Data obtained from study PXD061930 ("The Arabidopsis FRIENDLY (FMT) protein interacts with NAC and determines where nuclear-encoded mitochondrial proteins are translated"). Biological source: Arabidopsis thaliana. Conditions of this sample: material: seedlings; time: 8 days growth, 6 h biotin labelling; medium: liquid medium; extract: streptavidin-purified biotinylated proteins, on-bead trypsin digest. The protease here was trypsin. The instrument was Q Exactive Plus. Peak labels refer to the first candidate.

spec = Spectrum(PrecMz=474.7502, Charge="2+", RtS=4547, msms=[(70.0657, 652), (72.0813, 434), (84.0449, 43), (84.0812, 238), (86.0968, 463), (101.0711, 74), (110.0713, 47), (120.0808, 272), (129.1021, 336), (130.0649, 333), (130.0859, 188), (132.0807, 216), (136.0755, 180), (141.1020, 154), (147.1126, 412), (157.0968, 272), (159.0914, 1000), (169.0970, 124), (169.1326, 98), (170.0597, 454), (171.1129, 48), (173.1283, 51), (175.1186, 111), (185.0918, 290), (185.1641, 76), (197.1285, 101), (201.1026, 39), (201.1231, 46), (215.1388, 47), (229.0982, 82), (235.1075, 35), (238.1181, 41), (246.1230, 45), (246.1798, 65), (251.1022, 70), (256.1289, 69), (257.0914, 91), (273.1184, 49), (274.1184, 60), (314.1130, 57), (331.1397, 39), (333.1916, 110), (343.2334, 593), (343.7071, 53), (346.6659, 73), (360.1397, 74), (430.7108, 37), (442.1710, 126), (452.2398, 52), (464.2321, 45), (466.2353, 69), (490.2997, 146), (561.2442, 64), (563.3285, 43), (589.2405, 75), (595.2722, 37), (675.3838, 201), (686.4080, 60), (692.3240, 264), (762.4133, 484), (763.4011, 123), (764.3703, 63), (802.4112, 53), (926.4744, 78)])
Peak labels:
m/z 159.0914: imm W
m/z 70.0657: imm P
m/z 343.2334: y3
m/z 762.4133: y7
m/z 72.0813: imm V
m/z 147.1126: y1
m/z 129.1021: y1-H2O
m/z 120.0808: imm F
m/z 84.0812: imm K-NH3
m/z 675.3838: y6
m/z 130.0859: y1-NH3
m/z 490.2997: y4
m/z 442.1710: b4-NH3
m/z 197.1285: PV internal
m/z 169.1326: PV-CO internal
m/z 589.2405: b5-NH3
m/z 101.0711: imm Q
m/z 466.2353: precursor-NH3²⁺
m/z 246.1798: y2
m/z 274.1184: b2
m/z 273.1184: SGQ internal
m/z 246.1230: a2
m/z 84.0449: imm Q-NH3
m/z 331.1397: b3
Possible identities:
1. WSGQFPVK (confidence 0.99)
PTMs: none | Chemical formula: C46H65N11O11 | Monoisotopic mass: 947.4865 Da | Explained intensity: 56% | Backbone bonds with an ion: 7 of 7 | Precursor neutral mass: 947.486 Da | Stretches of unproven order: none